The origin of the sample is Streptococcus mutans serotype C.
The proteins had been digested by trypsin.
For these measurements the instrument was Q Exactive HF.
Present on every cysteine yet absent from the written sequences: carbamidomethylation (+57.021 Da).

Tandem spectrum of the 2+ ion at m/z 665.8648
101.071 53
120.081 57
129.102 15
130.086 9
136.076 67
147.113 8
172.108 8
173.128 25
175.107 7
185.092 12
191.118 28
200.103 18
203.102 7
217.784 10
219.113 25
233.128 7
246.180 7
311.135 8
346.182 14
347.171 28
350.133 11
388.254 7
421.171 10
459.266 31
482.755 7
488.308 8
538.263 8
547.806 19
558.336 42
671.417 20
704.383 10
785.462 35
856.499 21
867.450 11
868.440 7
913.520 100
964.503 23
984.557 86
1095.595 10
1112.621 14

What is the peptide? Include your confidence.
  FAQAGANIVLNGR (confidence 0.99)

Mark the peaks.
101.071 = Q immonium | 120.081 = F immonium | 172.108 = int AQ-CO | 191.118 = a2 | 200.103 = int AQ | 219.113 = b2 | 346.182 = y3 | 347.171 = b3 | 459.266 = y4 | 558.336 = y5 | 671.417 = y6 | 785.462 = y7 | 856.499 = y8 | 913.520 = y9 | 984.557 = y10 | 1095.595 = y11-NH3 | 1112.621 = y11